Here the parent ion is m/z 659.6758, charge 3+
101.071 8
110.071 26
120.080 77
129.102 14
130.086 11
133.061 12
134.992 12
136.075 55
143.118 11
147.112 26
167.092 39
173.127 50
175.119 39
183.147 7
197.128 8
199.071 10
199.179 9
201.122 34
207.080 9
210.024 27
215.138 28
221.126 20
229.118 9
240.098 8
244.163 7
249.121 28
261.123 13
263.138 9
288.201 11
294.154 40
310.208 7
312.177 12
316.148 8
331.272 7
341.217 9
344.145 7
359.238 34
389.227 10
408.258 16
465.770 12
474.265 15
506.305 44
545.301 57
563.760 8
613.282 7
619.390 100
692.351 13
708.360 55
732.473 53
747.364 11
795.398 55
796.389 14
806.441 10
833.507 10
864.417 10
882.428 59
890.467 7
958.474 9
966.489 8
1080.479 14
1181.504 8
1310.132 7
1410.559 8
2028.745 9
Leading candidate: H(+57.02)VLVLLTDM(+15.99)SSYADALR (0.40) / (+57.02)-HVLVLLTDM(+15.99)SSYADALR (0.35)
Same sequence; the site is what is uncertain.
Observed mass: 1976.006 Da
Interpreted peaks for the leading candidate: 619.390 = b(5); 882.428 = y(8); 545.301 = y(5); 136.075 = imm Y; 708.360 = y(6); 795.398 = y(7); 732.473 = b(6); 506.305 = b(4); 294.154 = b(2); 175.119 = y(1); 167.092 = a(1); 359.238 = y(3); 215.138 = int. LT; 110.071 = imm H; 408.258 = b(7)-H2O++; 474.265 = y(4); 465.770 = b(8)-H2O++; 288.201 = y(2); 389.227 = b(3)-H2O; 864.417 = y(8)-H2O; 197.128 = int. LT-H2O

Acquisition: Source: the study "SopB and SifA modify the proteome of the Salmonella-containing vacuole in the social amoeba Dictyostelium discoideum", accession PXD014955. Organisms in this study: Dictyostelium discoideum and Salmonella enterica subsp. enterica serovar Typhimurium str. 14028S. Sample details: fraction: gel slice 5. Protease for the digest: trypsin. Fragment spectra were generated by HCD and measured on Q Exactive.